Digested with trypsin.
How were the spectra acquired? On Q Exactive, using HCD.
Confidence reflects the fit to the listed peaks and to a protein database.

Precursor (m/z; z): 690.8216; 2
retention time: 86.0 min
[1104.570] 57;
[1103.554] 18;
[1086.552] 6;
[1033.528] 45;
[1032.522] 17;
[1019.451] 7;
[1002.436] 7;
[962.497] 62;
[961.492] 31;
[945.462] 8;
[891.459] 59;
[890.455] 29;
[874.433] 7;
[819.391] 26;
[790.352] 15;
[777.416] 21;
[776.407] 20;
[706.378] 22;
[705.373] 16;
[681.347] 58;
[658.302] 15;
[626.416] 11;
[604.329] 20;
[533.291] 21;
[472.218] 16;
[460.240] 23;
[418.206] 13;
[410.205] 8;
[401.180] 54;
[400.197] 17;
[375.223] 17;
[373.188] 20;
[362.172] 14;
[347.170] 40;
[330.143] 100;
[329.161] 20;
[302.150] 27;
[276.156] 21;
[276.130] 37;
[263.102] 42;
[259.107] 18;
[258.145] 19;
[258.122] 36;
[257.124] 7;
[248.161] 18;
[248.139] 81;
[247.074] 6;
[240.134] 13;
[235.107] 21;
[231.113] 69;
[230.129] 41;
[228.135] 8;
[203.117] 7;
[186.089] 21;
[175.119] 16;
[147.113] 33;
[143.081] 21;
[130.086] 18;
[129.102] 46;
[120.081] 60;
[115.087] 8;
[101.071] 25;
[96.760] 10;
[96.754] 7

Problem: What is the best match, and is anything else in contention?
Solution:
1. FDVQTSDQPDTK: 90%

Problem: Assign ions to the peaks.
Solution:
y1 147.113
y2 248.161
y4 460.240
y7 790.352
y9 1019.451
b2 263.102
b3 362.172
y1-H2O 129.102
y1-NH3 130.086
y9-NH3 1002.436
b4-H2O 472.218
a2 235.107
Q immonium 101.071
F immonium 120.081
Likely co-fragmented peptide: QFAAANATAGTVEK [z=2] - y2 276.156, b3 347.170, y3 375.223, b4 418.206, y5 533.291, y6 604.329, y7 705.373, y9 890.455, y10 961.492, b12 1103.554